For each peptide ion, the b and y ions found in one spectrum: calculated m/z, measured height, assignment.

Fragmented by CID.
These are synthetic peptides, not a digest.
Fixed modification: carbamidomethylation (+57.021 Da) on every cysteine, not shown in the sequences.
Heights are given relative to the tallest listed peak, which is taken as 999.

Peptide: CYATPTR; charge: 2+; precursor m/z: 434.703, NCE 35
324.101  330 "b2", 373.219  410 "y3", 395.138  270 "b3", 474.267  340 "y4", 496.186  120 "b4", 545.304  999 "y5",
708.367  30 "y6"

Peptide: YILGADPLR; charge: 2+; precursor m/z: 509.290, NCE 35
250.645  100 "y4^2+", 277.155  470 "b2", 371.216  140 "y7^2+", 385.256  100 "y3", 390.239  150 "b3", 427.758  20 "y8^2+",
447.260  30 "b4", 500.283  210 "y4", 518.297  30 "b5", 571.320  80 "y5", 628.341  410 "y6", 633.324  50 "b6",
741.425  999 "y7"

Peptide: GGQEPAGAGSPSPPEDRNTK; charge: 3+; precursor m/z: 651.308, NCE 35
243.109  30 "b3", 372.151  90 "b4", 478.743  10 "y8^2+", 540.241  10 "b6", 570.786  20 "y10^2+", 642.813  70 "y12^2+",
668.300  10 "b8", 678.331  20 "y13^2+", 706.842  40 "y14^2+", 742.360  30 "y15^2+", 790.887  999 "y16^2+", 855.408  170 "y17^2+"

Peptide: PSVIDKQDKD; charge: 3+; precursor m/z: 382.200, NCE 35
134.045  60 "y1", 185.092  130 "b2", 253.116  60 "y4^2+", 262.140  80 "y2", 284.160  80 "b3", 317.164  280 "y5^2+",
320.687  20 "b6^2+", 374.677  20 "y6^2+", 377.167  30 "y3", 397.245  60 "b4", 431.219  220 "y7^2+", 442.230  120 "b8^2+",
480.753  410 "y8^2+", 505.225  90 "y4", 506.277  210 "b9^2+", 512.271  180 "b5", 524.269  999 "y9^2+", 633.320  30 "y5",
640.366  50 "b6", 748.347  60 "y6", 861.431  30 "y7", 883.452  10 "b8"

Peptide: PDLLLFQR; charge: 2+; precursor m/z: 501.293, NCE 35
175.119  70 "y1", 213.087  300 "b2", 303.178  100 "y2", 326.171  460 "b3", 395.253  30 "y6^2+", 439.255  340 "b4",
450.246  719 "y3", 452.766  20 "y7^2+", 552.339  240 "b5", 563.330  999 "y4", 676.414  500 "y5", 699.408  70 "b6",
789.498  410 "y6", 827.466  30 "b7", 904.525  140 "y7"